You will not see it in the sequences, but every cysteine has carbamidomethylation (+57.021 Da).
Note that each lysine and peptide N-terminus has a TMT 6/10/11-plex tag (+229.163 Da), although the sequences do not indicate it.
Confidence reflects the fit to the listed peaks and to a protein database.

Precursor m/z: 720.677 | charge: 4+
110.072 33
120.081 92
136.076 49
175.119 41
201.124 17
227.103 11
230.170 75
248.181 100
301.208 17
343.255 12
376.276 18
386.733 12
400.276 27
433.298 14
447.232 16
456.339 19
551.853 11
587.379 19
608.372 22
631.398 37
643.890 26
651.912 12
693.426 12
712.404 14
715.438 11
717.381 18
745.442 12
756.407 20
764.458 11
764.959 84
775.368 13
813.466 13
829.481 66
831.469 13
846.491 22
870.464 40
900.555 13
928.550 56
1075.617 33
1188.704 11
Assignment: ILMQGGVFLYPETVKNPTGK
Certainty: high
Chemical formula: C125[13C]12H222N27[15N]3O34S
Calculated monoisotopic mass: 2878.6599 Da
Backbone bonds with an ion: 15 of 19
Protein: Fructose-1,6-bisphosphatase class 1 (fbp, Q59943)
Protein positions: 263-282
What each peak is: 376.276 = y1 +K, 433.298 = y2 +G, 631.398 = y4 +PT, 745.442 = y5 +N, 551.853 = y6++ +K, 651.912 = y8++ +TV, 764.959 = y10++ +PE, 846.491 = y11++ +Y, 343.255 = b1 +I, 456.339 = b2 +L, 587.379 = b3 +M, 715.438 = b4 +Q, 829.481 = b6 +GG, 928.550 = b7 +V, 1075.617 = b8 +F, 1188.704 = b9 +L, 900.555 = a7, 201.124 = internal TV, 227.103 = internal PE, 120.081 = imm. F, 136.076 = imm. Y, 230.170 = intact tag

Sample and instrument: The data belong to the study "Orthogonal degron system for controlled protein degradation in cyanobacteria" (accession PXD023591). The biological material was derived from Synechococcus elongatus PCC 7942 = FACHB-805. The digestion used trypsin.